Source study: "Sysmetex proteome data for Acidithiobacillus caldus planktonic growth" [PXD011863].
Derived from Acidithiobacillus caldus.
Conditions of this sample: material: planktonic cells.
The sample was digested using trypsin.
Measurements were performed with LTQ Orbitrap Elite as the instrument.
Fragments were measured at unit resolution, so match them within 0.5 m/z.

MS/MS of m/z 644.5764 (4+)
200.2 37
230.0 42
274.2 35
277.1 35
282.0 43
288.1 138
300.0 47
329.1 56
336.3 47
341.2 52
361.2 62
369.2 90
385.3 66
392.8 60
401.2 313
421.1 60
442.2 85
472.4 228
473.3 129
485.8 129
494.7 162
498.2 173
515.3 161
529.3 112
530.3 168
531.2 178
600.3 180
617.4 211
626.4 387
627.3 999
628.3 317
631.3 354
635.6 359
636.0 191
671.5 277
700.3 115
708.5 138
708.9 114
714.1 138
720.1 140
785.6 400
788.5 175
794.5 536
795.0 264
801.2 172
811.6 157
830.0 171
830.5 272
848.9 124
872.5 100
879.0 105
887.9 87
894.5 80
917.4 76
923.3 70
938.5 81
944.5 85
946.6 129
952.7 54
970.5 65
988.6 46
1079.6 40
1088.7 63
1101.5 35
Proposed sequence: EVASQASDEAGDGTTTATVLAQAIIR, 0.99
Mods: none; Chemical formula: C106H179N31O43; Mass error: -0.3 ppm; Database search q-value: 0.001; From protein: Chaperonin GroEL (groEL, A0A1E7YW66); Residues the ladder does not order: E1-A3, S4-Q5, A6-D8, G11-D12, G13-V19, I25-R26
Fragment annotation: 288.1 is y(2)+; 401.2 is y(3)+; 472.4 is y(4)+; 600.3 is y(5)+; 671.5 is y(6)+; 336.3 is y(6)++; 392.8 is y(7)++; 708.5 is y(14)++; 794.5 is y(16)++; 830.0 is y(17)++; 894.5 is y(18)++; 300.0 is b(3)+; 515.3 is b(5)+; 788.5 is b(8)+; 917.4 is b(9)+; 785.6 is y(16)-H2O++; 369.2 is b(4)-H2O+; 498.2 is b(5)-NH3+; 970.5 is b(10)-H2O+